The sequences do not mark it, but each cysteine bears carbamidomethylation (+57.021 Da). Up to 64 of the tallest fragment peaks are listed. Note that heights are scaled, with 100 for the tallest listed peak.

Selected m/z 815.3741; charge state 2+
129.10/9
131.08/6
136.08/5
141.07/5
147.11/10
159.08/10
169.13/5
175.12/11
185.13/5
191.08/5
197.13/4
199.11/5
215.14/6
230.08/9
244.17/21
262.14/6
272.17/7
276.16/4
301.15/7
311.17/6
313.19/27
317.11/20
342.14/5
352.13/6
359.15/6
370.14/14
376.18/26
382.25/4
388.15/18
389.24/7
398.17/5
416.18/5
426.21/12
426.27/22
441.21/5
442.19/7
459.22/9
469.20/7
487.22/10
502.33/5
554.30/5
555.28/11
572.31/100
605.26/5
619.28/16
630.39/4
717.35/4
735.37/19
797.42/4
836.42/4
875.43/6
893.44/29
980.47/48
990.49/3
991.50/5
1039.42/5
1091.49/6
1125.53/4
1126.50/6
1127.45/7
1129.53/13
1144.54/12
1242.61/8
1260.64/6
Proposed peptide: ASGGDVYSGTYPVNDK [0.99]
Modifications: none
Elemental formula: C70H104N18O27
Calculated mass: 1628.7318 Da
Error: +1.1 ppm
Share of listed intensity explained: 61%
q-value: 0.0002
Protein match: ABC transporter glutamine-binding protein GlnH (glnH3, A0ABY3Z228)
Protein positions: 34-49
Organism: Streptomyces rimosus
Residues whose order the peaks leave open: A1-S2, G3-D5, P12-V13
Marked peaks: y1-H2O (129.10) | a2 (131.08) | immonium Y (136.08) | b2-H2O (141.07) | y1 (147.11) | b2 (159.08) | internal-PV-CO (169.13) | internal-PV (197.13) | internal-ND (230.08) | y2 (262.14) | internal-PVN (311.17) | internal-SGGD (317.11) | y3-NH3 (359.15) | b5-H2O (370.14) | y3 (376.18) | b5 (388.15) | a6 (459.22) | b6-H2O (469.20) | b6 (487.22) | y5-H2O (554.30) | y5-NH3 (555.28) | y5 (572.31) | y6 (735.37) | y7 (836.42) | y8-H2O (875.43) | y8 (893.44) | y9 (980.47) | y10-H2O (1125.53) | y10-NH3 (1126.50) | y11 (1242.61)

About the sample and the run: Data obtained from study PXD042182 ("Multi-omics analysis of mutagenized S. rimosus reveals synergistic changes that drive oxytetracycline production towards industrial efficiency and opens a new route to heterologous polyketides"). This sample is of Streptomyces rimosus subsp. rimosus origin. The proteins had been digested by trypsin. Run on Q Exactive HF. Fragment peaks have been charge-reduced to 1+ wherever their charge could be determined.